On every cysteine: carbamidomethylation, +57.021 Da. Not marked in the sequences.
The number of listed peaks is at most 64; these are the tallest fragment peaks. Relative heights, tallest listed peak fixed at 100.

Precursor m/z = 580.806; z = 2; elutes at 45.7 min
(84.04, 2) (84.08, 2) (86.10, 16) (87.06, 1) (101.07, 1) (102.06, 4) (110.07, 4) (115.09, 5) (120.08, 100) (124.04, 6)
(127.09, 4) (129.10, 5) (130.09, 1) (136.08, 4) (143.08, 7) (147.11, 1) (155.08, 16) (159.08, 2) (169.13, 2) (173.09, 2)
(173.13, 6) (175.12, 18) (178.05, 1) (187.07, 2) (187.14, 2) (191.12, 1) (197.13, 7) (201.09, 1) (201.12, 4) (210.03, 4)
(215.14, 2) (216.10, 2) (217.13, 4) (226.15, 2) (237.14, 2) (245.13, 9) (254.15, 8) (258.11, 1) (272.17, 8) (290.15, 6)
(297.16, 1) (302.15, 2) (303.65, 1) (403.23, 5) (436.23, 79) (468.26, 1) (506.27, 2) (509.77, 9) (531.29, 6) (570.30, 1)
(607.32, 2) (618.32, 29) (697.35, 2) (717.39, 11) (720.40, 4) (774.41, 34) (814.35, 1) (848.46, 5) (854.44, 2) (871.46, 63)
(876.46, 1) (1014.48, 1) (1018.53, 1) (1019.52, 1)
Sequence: AAFPGVSQIDR 0.99
Calculated monoisotopic mass: 1159.5986 Da | Backbone bonds with an ion: 9 of 10 | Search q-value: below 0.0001 | Protein match: HNH endonuclease (RAM_47330, A0A9R0PBN2)
Peaks accounted for:
84.04 → imm. Q-NH3
86.10 → imm. L/I
101.07 → imm. Q
115.09 → a2+
120.08 → imm. F
127.09 → PG-CO internal
143.08 → b2+
155.08 → PG internal
175.12 → y1+
216.10 → SQ internal
217.13 → FP-CO internal
245.13 → FP internal
254.15 → PGV internal
290.15 → b3+
302.15 → FPG internal
403.23 → y3+
436.23 → y8++
509.77 → y9++
531.29 → y4+
618.32 → y5+
717.39 → y6+
774.41 → y7+
854.44 → b9-NH3+
871.46 → b9+
1018.53 → y9+

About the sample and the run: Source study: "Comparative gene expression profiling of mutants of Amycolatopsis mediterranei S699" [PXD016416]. Sample: Amycolatopsis mediterranei S699. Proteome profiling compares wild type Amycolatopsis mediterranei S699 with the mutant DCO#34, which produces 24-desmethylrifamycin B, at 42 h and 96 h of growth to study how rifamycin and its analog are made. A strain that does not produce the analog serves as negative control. The sample: material: cells. The proteins were cleaved with trypsin. Measurements were performed with Q Exactive as the instrument.